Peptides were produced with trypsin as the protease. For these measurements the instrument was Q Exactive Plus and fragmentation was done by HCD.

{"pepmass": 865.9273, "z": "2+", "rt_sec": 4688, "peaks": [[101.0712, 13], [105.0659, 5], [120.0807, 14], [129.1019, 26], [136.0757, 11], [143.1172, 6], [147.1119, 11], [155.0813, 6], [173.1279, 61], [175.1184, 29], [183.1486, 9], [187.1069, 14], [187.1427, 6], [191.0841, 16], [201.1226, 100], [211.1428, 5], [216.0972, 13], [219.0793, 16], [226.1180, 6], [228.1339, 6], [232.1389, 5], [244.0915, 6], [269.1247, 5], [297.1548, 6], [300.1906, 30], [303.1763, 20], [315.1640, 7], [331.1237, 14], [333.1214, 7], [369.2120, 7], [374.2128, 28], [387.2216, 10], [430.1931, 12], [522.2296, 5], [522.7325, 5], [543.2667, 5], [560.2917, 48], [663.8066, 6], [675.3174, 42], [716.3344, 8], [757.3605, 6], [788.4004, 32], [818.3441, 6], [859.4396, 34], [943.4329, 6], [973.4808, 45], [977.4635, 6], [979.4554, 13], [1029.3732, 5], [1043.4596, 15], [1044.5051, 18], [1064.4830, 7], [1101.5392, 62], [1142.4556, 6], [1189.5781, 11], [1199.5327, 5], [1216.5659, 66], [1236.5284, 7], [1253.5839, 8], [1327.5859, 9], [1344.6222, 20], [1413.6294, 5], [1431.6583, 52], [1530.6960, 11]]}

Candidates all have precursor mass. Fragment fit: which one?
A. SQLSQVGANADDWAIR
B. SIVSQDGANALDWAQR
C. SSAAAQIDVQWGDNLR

Candidate B. Matches among the b and y ions: 2 for A, 16 for B and 1 for C.

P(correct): 0.99
Assignments:
m/z 101.0712: imm. Q
m/z 173.1279: a2+
m/z 175.1184: y1+
m/z 187.1069: int VS
m/z 201.1226: b2+
m/z 216.0972: int SQ
m/z 244.0915: int QD
m/z 297.1548: int VSQ-H2O
m/z 300.1906: b3+
m/z 303.1763: y2+
m/z 315.1640: int VSQ
m/z 331.1237: int SQD
m/z 369.2120: b4-H2O+
m/z 374.2128: y3+
m/z 387.2216: b4+
m/z 430.1931: int VSQD
m/z 543.2667: y4-NH3+
m/z 560.2917: y4+
m/z 663.8066: y12-H2O++
m/z 675.3174: y5+
m/z 716.3344: y13++
m/z 788.4004: y6+
m/z 859.4396: y7+
m/z 973.4808: y8+
m/z 1101.5392: y10+
m/z 1199.5327: y11-NH3+
m/z 1216.5659: y11+
m/z 1327.5859: y12-NH3+
m/z 1344.6222: y12+
m/z 1431.6583: y13+